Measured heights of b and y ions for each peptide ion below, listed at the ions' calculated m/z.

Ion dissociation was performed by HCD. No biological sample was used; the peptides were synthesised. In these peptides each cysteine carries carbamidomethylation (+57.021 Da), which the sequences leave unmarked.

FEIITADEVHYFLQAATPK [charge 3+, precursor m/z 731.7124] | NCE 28
> 147.113 4.0 y1
> 244.166 24.8 y2
> 277.118 100.0 b2
> 345.213 5.1 y3
> 390.202 29.4 b3
> 503.286 4.9 b4
> 588.314 2.9 y10++
> 604.334 3.5 b5
> 615.346 5.3 y6
> 702.370 6.2 y12++
> 728.430 5.0 y7
> 759.883 8.0 y13++
> 795.402 21.1 y14++
> 845.925 93.4 y15++
> 902.467 76.1 y16++
> 959.009 73.2 y17++
> 1023.531 8.2 y18++
> 1024.012 10.0 b18++
> 1038.562 11.3 y9
> 1175.621 9.7 y10